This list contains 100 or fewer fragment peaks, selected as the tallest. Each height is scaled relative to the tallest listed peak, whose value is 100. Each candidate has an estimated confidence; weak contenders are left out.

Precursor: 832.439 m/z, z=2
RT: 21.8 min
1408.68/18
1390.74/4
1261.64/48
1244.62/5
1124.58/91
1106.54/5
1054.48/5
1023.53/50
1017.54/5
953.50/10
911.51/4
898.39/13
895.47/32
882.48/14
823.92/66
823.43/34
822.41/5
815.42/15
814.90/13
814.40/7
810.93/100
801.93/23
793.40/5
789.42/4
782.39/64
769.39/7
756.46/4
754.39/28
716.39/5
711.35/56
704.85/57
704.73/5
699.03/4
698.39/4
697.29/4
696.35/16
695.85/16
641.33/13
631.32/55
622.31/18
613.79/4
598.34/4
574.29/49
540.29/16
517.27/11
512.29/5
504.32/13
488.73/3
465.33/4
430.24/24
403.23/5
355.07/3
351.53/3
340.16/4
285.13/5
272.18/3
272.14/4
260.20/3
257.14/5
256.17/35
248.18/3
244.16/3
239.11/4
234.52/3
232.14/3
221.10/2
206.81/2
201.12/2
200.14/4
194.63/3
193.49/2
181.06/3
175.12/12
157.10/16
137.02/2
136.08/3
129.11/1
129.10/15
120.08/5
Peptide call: (carb)-LVFHTQLAHGSPTGR
Confidence: 0.99
Mods: carbamylation on the N-terminus; Theoretical neutral mass: 1662.8590 Da; Protein: PDZ domain-containing protein GIPC1 (GIPC1, O14908); Observed mass: 1662.863 Da; Stretches of unproven order: P12-T13
Peak assignments:
y1	175.12
y2	232.14
y4	430.24
y5	517.27
y6	574.29
y7	711.35
y8	782.39
y9	895.47
y10	1023.53
y11	1124.58
y12	1261.64
y12++	631.32
y13	1408.68
y13++	704.85
y14++	754.39
b1	157.10
b2	256.17
b3	403.23
b4	540.29
b5	641.33
b6	769.39
b7	882.48
b8	953.50
y12-NH3	1244.62
y12-H2O++	622.31
y13-H2O++	695.85
y13-NH3++	696.35
a1	129.10
a4	512.29
parent-H2O++	823.43
parent-NH3++	823.92
internal HT-H2O	221.10
internal HT	239.11
internal FH-CO	257.14
internal FH	285.13
immonium F	120.08

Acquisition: Sample: Homo sapiens. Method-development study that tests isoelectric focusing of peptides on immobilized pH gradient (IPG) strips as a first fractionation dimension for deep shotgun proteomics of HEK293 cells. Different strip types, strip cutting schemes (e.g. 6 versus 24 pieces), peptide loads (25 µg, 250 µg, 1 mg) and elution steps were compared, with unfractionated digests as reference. Recorded for this sample: run type: fraction series; strain: HEK293; material: cells; fraction: 18. Protease: trypsin. How were the ions fragmented? By HCD.